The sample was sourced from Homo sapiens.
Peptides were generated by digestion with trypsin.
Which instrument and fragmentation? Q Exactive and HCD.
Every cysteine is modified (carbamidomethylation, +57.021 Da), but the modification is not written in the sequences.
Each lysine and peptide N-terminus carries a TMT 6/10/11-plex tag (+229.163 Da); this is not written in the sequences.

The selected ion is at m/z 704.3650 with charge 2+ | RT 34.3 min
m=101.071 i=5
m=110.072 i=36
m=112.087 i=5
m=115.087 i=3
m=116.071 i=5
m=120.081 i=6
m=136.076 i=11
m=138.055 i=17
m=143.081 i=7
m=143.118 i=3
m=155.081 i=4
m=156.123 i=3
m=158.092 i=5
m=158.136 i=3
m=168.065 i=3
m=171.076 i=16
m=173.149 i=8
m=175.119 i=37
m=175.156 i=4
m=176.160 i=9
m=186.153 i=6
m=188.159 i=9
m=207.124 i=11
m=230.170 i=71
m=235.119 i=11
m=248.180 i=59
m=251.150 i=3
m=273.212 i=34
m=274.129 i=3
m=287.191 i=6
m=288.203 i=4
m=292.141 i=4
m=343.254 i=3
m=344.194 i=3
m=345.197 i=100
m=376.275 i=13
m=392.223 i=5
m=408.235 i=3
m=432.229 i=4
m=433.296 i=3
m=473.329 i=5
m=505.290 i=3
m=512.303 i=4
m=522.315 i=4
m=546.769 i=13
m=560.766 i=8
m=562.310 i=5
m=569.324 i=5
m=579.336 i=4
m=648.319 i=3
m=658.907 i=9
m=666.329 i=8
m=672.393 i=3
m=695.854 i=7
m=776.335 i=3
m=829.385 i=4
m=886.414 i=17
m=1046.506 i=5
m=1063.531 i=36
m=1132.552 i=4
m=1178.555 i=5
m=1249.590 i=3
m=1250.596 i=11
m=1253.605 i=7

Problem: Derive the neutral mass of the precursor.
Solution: The neutral mass is 1406.715 Da, from (m/z − 1.00728) × 2.

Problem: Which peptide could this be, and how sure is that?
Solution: DSFSYGPHLR (0.99)

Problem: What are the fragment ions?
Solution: {"immonium H": 110.072, "immonium R-17": 112.087, "immonium F": 120.081, "immonium Y": 136.076, "int(GP)": 155.081, "y(1)-17": 158.092, "y(1)": 175.119, "int(PH-28)": 207.124, "tag ion": 230.170, "int(PH)": 235.119, "int(HL)": 251.150, "y(2)": 288.203, "int(GPH)": 292.141, "b(1)": 345.197, "y(3)-17": 408.235, "b(2)": 432.229, "y(4)-17": 505.290, "y(4)": 522.315, "b(8)^2": 560.766, "y(5)-17": 562.310, "y(5)": 579.336, "b(4)-18": 648.319, "b(4)": 666.329, "precursor-17^2": 695.854, "b(5)": 829.385, "b(6)": 886.414, "y(9)-17": 1046.506, "y(9)": 1063.531}

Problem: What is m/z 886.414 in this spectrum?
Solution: The ion at m/z 886.414 is b(6), corresponding to the first 6 residues (DSFSYG), charge 1+.

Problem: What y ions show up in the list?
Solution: y1, y2, y4, y5 and y9.